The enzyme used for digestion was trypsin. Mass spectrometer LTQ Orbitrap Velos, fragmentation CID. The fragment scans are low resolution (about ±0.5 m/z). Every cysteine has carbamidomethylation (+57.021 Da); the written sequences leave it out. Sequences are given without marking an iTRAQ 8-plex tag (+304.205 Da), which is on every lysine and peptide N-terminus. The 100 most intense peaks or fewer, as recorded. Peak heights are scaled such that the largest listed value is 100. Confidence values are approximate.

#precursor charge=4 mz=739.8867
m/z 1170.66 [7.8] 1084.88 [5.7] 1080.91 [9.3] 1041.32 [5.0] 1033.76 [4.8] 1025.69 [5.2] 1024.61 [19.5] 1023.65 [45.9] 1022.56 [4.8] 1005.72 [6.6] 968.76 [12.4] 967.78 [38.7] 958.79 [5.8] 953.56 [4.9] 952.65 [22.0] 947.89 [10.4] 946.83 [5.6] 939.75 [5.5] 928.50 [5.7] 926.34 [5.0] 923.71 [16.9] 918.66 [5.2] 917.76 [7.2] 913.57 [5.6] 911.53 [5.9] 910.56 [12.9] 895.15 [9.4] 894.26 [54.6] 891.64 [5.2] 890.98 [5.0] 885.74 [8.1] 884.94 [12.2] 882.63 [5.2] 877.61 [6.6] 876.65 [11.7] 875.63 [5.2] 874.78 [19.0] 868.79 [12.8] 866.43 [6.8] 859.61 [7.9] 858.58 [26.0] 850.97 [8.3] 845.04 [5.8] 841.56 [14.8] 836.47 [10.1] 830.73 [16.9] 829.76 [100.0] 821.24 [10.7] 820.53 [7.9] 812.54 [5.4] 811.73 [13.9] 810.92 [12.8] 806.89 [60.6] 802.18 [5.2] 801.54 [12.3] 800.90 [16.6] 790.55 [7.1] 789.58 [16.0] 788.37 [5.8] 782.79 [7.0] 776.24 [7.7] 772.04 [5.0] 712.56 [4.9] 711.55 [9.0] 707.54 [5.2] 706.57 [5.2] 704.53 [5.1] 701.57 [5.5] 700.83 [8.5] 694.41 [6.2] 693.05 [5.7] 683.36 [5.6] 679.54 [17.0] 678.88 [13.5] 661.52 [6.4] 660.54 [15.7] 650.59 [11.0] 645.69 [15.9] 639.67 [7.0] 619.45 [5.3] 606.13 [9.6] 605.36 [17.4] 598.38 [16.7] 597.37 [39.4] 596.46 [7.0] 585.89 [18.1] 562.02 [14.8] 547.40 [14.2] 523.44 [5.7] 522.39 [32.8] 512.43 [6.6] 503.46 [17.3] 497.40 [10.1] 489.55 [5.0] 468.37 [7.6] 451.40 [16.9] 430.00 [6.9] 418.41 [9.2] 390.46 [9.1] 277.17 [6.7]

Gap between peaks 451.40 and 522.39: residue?
Delta = 70.99; match: alanine (A) (residue mass 71.04).

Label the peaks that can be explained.
* 451.40 = y(1)+ +K
* 522.39 = y(2)+ +A
* 497.40 = y(6)++
* 562.02 = y(7)++ +E
* 829.76 = y(12)++
* 894.26 = y(13)++ +E
* 967.78 = y(14)++ +F
* 645.69 = y(14)+++
* 418.41 = b(1)+ +I
* 547.40 = b(2)+ +E
* 660.54 = b(3)+ +I
* 789.58 = b(4)+ +E
* 876.65 = b(5)+ +S
* 1023.65 = b(6)+ +F
* 1170.66 = b(7)+ +F
* 874.78 = b(12)++
* 858.58 = b(5)-H2O+
* 390.46 = y(4)++ or a(1)+
* 678.88 = y(9)++ or b(9)++
* 800.90 = y(11)++ or b(11)++
* 523.44 = y(2)+ isotope
* 790.55 = b(4)+ isotope
* 859.61 = b(5)-H2O+ isotope
* 877.61 = b(5)+ isotope
* 1024.61 = b(6)+ isotope

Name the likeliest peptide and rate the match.
IEIESFFEGEDFSETLTRAK
Match probability: 0.99

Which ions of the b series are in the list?
b1, b2, b3, b4, b5, b6, b7 and b12.

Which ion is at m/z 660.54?
Identity of m/z 660.54: b(3)+ - the first 3 residues (IEI), charge 1+.